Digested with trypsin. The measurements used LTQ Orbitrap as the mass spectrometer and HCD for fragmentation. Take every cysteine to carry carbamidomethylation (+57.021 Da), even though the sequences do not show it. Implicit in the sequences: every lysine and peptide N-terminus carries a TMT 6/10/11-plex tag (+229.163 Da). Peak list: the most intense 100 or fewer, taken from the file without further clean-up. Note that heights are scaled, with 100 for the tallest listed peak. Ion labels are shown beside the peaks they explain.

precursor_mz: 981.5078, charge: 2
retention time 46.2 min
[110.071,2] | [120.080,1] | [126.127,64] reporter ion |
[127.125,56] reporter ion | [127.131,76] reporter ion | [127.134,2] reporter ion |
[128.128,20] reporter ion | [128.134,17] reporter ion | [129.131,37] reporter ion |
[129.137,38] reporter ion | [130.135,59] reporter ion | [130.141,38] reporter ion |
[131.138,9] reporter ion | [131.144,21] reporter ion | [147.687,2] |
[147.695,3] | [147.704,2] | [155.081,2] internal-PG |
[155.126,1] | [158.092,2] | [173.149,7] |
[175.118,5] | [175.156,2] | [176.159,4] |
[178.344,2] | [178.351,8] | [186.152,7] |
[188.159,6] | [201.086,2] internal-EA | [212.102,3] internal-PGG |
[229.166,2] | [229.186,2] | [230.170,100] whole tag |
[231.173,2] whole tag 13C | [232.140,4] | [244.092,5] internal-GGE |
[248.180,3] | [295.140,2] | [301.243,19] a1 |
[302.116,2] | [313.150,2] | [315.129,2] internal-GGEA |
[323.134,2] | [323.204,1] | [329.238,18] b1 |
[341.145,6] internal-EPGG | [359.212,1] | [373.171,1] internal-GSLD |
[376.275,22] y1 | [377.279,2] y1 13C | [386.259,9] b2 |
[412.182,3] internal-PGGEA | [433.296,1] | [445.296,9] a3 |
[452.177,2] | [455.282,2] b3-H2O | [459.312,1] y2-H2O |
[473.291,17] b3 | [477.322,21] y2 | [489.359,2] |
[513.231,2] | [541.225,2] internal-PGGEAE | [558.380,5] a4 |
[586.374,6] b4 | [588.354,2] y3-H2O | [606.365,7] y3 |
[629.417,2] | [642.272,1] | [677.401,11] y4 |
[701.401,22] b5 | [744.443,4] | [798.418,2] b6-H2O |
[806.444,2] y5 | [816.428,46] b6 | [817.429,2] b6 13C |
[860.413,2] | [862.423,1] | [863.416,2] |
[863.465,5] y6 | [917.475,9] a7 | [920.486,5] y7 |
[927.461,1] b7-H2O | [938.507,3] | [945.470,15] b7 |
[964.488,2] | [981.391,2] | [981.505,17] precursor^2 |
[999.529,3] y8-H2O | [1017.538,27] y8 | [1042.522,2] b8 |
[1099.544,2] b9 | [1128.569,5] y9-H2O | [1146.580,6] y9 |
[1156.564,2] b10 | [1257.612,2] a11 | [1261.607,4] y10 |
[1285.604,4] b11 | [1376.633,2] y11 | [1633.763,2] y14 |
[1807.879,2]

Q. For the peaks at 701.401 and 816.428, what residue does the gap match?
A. Gap: 115.027 | Match: aspartate (D) | Residue mass: 115.027

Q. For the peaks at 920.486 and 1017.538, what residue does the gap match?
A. The step is 97.052; proline (P) has residue mass 97.053 and matches it.

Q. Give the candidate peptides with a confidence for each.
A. VGSLDDEPGGEAETK (confidence 0.99)

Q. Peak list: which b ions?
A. b1, b2, b3, b4, b5, b6, b7, b8, b9, b10 and b11.

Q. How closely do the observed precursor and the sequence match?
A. The calculated m/z comes out at 981.5070, for an error of +0.8 ppm.

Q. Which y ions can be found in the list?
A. y1, y2, y3, y4, y5, y6, y7, y8, y9, y10, y11 and y14.

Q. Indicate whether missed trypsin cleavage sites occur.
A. None present.